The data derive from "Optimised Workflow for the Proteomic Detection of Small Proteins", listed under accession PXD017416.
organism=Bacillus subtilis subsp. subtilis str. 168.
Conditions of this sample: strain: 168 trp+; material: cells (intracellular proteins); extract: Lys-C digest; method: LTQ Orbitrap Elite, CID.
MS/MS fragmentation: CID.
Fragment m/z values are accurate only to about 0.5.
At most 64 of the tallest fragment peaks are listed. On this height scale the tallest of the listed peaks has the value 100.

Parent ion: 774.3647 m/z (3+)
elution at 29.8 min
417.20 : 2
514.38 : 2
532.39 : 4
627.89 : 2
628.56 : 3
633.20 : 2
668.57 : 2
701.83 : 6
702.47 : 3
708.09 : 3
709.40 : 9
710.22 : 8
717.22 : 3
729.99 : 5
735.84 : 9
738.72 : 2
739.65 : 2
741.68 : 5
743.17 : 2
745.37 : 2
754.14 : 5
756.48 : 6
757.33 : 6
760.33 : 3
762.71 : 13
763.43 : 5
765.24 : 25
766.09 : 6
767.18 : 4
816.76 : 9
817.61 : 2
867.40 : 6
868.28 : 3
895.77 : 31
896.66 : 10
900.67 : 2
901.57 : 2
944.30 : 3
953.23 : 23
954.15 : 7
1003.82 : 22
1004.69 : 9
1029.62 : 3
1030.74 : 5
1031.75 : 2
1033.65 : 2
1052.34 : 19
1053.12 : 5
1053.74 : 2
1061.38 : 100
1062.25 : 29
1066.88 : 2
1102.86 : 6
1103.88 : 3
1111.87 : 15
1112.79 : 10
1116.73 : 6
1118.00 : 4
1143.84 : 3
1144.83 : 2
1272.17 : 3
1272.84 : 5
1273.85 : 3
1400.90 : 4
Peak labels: y14^2 at 816.76, y16^2 at 895.77, y17^2 at 953.23, y18^2 at 1003.82, y19^2 at 1061.38, y20^2 at 1111.87, b4 at 417.20, b5 at 532.39, y19-H2O^2 or y19-NH3^2 at 1052.34
Suggested sequence: VTDTDGTVTSYDYDSEGRLVK
ID confidence: almost certain, 99%
Modifications: none | Formula: C98H153N25O40 | Calculated monoisotopic mass: 2320.0707 Da | Mass error: +0.7 ppm | Source protein: tRNA nuclease WapA (wapA, Q07833) | Taxon: Bacillus subtilis | Precursor neutral mass: 2320.072 Da